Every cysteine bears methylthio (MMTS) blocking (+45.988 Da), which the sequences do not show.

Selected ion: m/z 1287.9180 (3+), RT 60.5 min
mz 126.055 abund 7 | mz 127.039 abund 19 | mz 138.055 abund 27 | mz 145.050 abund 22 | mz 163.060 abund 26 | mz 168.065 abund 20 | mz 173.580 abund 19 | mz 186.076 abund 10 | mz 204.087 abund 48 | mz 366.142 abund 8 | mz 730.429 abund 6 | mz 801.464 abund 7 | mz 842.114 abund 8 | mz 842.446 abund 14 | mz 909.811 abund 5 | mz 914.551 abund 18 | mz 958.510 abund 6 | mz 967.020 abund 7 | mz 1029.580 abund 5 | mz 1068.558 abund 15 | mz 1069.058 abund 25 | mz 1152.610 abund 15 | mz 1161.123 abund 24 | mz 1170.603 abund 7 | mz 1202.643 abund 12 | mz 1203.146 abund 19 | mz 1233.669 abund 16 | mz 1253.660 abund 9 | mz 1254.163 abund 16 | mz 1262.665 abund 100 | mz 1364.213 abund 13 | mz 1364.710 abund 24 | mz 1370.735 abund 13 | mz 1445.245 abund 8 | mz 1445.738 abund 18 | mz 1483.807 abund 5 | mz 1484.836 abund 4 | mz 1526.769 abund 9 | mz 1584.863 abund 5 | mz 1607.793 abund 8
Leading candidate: LFQPN(+1540.53)HTIHGFDLASINIQR, 90%
PTMs: an N-glycan of composition HexNAc2Hex7 on N5; Molecular formula: C163H257N33O74; Matched intensity: 64%; Bonds covered: 9 of 19; Source protein: Lactoperoxidase (Lpo, Q5SW46); Residues: 536-555; Species: Mus musculus; Precursor neutral mass: 3860.732 Da; Stretches of unproven order: L1-Q3, P4-H6, G10-F11, S15-R20
Fragment matches:
mz 126.055 abund 7 (?) | mz 127.039 abund 19 (?) | mz 138.055 abund 27 (HexNAc fragment) | mz 145.050 abund 22 (?) | mz 163.060 abund 26 (?) | mz 168.065 abund 20 (HexNAc-2H2O) | mz 173.580 abund 19 (?) | mz 186.076 abund 10 (HexNAc-H2O) | mz 204.087 abund 48 (HexNAc) | mz 366.142 abund 8 (HexHexNAc) | mz 730.429 abund 6 (y(6)) | mz 801.464 abund 7 (y(7)) | mz 842.114 abund 8 (Y1^3+) | mz 842.446 abund 14 (Y1^3+ isotope) | mz 909.811 abund 5 (Y2^3+) | mz 914.551 abund 18 (y(8)) | mz 958.510 abund 6 (y(17)-NH3^2+) | mz 967.020 abund 7 (y(17)^2+) | mz 1029.580 abund 5 (y(9)) | mz 1068.558 abund 15 (?) | mz 1069.058 abund 25 (?) | mz 1152.610 abund 15 (?) | mz 1161.123 abund 24 (Y0^2+) | mz 1170.603 abund 7 (?) | mz 1202.643 abund 12 (?) | mz 1203.146 abund 19 (?) | mz 1233.669 abund 16 (y(11)) | mz 1253.660 abund 9 (?) | mz 1254.163 abund 16 (?) | mz 1262.665 abund 100 (Y1^2+) | mz 1364.213 abund 13 (Y2^2+) | mz 1364.710 abund 24 (Y2^2+ isotope) | mz 1370.735 abund 13 (y(12)) | mz 1445.245 abund 8 (Y3^2+) | mz 1445.738 abund 18 (Y3^2+ isotope) | mz 1483.807 abund 5 (y(13)) | mz 1484.836 abund 4 (?) | mz 1526.769 abund 9 (?) | mz 1584.863 abund 5 (y(14)) | mz 1607.793 abund 8 (?)

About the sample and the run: The material is from Mus musculus. Conditions of this sample: material: lacrimal gland; strain: NOR/LtJ (NOD-derived); health: Sjögren's disease model (dry eye); time: 38 weeks of age; extract: urea lysate, S-Trap tryptic digest. Digestion protease: trypsin. Mass spectrometer: Orbitrap Fusion ETD. Fragmentation method: HCD.